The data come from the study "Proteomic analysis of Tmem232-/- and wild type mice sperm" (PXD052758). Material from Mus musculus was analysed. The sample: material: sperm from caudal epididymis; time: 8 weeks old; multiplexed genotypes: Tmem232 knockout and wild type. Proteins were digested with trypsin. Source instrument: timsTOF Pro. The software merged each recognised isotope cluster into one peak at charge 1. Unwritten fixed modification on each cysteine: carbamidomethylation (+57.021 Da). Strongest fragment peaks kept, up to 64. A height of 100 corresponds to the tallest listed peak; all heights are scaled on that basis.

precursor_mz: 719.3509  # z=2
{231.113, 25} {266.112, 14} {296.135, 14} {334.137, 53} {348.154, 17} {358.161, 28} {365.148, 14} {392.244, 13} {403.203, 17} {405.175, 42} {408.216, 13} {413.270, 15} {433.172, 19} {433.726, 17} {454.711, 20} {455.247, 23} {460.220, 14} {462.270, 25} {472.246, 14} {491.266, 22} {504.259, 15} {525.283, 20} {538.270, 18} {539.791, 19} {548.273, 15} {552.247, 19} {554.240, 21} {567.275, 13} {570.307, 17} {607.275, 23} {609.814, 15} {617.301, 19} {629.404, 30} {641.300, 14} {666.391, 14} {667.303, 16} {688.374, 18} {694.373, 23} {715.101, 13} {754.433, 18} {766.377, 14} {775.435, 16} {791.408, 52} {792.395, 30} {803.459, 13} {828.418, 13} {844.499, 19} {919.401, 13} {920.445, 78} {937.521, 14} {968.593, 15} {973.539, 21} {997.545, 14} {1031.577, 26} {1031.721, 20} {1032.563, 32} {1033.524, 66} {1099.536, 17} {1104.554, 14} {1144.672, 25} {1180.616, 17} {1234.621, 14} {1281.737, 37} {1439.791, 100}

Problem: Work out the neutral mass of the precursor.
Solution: In daltons, 1436.687, from (m/z − 1.00728) × 2.

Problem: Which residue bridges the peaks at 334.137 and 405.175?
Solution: Delta = 71.038; match: alanine (A) (residue mass 71.037).

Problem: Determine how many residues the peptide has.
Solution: It has 13 residues.

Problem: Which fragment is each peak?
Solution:
- y5, 607.275
- y7, 791.408
- y8, 920.445
- y9, 1033.524
- y10, 1104.554
- y11++, 617.301
- b3, 334.137
- b4, 405.175
- y4-H2O, 460.220
- internal FEA, 348.154

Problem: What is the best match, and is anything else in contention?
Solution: GFEALEALEEAMK
Assignment confidence: firm, 99%
Other contenders: -

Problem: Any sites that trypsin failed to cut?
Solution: None.

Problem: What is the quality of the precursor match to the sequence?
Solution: +1.1 ppm, based on a calculated m/z of 719.3501.

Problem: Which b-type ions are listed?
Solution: b3 and b4.

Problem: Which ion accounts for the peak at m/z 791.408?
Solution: Ion: y7. m/z: 791.408. Corresponds to the last 7 residues (ALEEAMK), charge 1+.